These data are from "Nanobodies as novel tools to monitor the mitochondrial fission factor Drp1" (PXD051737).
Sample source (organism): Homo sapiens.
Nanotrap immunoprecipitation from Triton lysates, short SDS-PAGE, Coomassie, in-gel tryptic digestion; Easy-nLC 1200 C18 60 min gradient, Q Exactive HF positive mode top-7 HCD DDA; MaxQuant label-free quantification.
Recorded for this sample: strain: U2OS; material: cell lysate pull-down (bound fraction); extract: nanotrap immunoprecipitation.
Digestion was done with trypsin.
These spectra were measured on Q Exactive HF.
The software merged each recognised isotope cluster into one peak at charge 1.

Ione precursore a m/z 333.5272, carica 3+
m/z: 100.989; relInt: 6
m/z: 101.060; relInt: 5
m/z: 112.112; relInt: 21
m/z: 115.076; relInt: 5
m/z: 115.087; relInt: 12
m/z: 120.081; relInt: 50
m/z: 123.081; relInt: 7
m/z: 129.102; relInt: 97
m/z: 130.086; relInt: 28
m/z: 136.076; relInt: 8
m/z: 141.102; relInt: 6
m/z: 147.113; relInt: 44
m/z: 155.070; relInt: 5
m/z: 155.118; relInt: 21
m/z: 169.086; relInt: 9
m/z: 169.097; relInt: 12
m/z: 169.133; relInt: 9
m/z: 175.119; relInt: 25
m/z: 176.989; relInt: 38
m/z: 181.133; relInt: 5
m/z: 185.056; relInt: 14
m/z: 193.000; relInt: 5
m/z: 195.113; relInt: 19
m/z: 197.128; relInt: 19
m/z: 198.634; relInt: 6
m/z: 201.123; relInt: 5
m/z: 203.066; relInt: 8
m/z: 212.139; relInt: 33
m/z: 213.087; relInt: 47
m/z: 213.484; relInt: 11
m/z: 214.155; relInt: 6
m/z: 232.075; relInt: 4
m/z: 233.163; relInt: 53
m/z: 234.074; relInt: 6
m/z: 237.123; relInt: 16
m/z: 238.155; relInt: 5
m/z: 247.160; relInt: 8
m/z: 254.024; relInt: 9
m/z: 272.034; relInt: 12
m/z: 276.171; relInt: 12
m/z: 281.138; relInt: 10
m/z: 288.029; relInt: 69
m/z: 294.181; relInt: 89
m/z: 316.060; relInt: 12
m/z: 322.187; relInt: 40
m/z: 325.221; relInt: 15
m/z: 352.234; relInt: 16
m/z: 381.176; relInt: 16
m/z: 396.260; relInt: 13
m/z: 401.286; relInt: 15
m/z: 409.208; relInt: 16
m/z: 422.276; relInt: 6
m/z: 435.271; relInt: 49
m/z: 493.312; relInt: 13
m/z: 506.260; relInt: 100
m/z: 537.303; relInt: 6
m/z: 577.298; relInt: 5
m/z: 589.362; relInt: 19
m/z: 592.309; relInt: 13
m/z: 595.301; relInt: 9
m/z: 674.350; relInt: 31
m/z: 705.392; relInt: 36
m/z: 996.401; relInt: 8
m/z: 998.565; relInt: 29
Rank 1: (+26.02)-IGKPAPDFK
Certainty: medium
Not ruled out: none close
Peak assignments: 506.260 y(4); 129.102 y(1)-H2O; 294.181 y(2); 120.081 imm(F); 147.113 y(1); 705.392 b(7); 674.350 y(6); 998.565 precursor; 130.086 y(1)-NH3; 112.112 a(1); 197.128 b(2); 381.176 internal PAPD; 409.208 y(3); 325.221 b(3); 493.312 b(5); 276.171 y(2)-H2O; 169.133 a(2); 247.160 b(5)++; 422.276 b(4); 238.155 b(5)-H2O++; 577.298 y(5)